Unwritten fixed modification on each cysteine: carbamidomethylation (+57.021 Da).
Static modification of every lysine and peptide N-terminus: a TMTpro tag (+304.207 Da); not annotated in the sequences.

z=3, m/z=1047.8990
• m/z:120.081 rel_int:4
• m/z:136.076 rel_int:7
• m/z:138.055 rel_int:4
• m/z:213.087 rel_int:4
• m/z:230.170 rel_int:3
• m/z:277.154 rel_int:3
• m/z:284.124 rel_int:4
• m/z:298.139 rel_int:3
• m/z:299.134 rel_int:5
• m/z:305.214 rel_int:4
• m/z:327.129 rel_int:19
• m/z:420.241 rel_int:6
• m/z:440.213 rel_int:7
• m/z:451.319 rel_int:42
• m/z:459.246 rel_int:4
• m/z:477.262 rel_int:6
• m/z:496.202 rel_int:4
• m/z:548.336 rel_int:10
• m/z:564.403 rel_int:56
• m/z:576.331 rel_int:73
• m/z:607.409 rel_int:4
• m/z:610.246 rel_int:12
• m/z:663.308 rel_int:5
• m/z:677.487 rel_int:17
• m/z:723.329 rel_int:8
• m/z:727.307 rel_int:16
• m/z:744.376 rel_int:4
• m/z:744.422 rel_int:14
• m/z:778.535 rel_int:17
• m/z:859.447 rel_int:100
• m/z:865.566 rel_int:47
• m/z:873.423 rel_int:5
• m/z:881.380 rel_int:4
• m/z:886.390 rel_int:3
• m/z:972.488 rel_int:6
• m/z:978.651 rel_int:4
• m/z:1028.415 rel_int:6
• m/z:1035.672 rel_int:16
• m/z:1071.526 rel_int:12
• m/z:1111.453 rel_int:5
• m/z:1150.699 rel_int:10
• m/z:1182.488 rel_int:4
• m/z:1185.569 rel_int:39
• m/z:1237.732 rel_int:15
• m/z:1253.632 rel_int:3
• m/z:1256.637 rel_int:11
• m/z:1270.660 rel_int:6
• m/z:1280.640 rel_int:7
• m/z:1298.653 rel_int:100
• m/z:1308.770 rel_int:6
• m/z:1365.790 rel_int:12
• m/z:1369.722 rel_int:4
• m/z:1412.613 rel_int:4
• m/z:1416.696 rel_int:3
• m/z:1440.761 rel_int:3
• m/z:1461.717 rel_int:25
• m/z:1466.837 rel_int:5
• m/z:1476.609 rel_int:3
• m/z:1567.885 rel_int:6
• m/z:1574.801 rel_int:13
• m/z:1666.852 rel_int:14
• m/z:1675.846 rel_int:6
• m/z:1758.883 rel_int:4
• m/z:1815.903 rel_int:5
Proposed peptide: DGVPADPDNIYLTTGASDGISTILK (confidence 99%)
Molecular formula: C126[13C]14H227N29[15N]4O47; Error: +0.4 ppm; Cleavages seen: 22 of 24; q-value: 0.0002; Species: Rattus norvegicus; Measured neutral mass: 3140.675 Da; Residues whose order the peaks leave open: P4-A5, P7-D8
Peak labels:
y1: 451.319
y2: 564.403
y3: 677.487
y4: 778.535
y5: 865.566
y6: 978.651
y7: 1035.672
y8: 1150.699
y9: 1237.732
y10: 1308.770
y11: 1365.790
y12: 1466.837
y13: 1567.885
b1: 420.241
b2: 477.262
b3: 576.331
b5: 744.422
b6: 859.447
b8: 1071.526
b9: 1185.569
b10: 1298.653
b11: 1461.717
b12: 1574.801
b13: 1675.846
b10-18: 1280.640
b14-18: 1758.883
b15-18: 1815.903
a3: 548.336
a10: 1270.660
DP internal: 213.087
IY internal: 277.154
PAD internal: 284.124
PDN internal: 327.129
PDNI internal: 440.213
PADPD internal: 496.202
PADPDN internal: 610.246
Imm-Y: 136.076
whole tag: 305.214
Looks chimeric with: M(ox)CDPGM(ox)TAFEPEALGNLVEGLDFHR/3 at m/z 1048.16, with y3 459.246, b3 727.307, y6 744.376, y7 873.423, b5 881.380, y8 972.488, b6 1028.415, y11 1256.637, y12 1369.722, y13 1440.761, b10 1476.609, y15 1666.852

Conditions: organism=Rattus norvegicus. Sample details: material: hippocampus; time: aged (70 weeks old at start); tmt mix: ethanol gavage and water gavage rats; fraction: 21. The digestion used trypsin. Acquired on Q Exactive HF.